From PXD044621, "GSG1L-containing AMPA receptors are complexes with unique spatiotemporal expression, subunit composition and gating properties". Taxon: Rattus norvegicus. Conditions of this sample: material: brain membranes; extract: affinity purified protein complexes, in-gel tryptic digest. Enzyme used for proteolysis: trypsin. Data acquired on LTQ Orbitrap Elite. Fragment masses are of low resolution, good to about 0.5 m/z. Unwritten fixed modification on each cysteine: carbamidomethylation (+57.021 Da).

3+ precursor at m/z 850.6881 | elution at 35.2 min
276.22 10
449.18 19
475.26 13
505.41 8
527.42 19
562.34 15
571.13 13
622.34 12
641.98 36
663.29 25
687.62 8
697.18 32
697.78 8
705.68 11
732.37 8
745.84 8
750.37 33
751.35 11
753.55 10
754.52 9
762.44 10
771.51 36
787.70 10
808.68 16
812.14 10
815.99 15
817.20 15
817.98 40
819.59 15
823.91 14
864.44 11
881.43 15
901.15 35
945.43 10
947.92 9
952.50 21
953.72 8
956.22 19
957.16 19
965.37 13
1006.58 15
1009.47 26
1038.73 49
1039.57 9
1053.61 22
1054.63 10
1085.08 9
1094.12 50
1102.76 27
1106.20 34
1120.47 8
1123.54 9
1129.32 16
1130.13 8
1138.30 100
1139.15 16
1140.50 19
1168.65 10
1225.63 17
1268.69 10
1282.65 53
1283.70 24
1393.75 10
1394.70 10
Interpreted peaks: 1138.30 [y21++]; 1282.65 [y13]; 1038.73 [y19++]; 641.98 [y13++]; 771.51 [y15++]; 901.15 [y17++ or b16++]; 750.37 [b6 or y7]; 1102.76 [y20++]; 1009.47 [b8]; 663.29 [b11++ or y6]; 1283.70 [y13 13C]; 1053.61 [y10]; 952.50 [y9]; 1140.50 [b9]; 527.42 [y10++]; 449.18 [y4]; 1225.63 [y12]; 881.43 [b7]; 562.34 [y5]; 475.26 [b4]; 965.37 [y18++]; 622.34 [b5]; 864.44 [b7-NH3]; 1268.69 [b10]; 1054.63 [y10 13C]; 276.22 [b2]; 1168.65 [y11]; 762.44 [y15-H2O++]; 1123.54 [b9-NH3]; 505.41 [b8++]
Rank 1: M(+15.99)QAQM(+15.99)QMQMQGGDTDSSTLGHHV, 0.95
Mods: oxidation on M1 and oxidation on M5 | Calculated mass: 2549.0403 Da | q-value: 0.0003 | Taxon: Rattus norvegicus | Observed mass: 2549.042 Da | Stretches of unproven order: M1-Q2, Q6-M7, D15-T18, G20-V23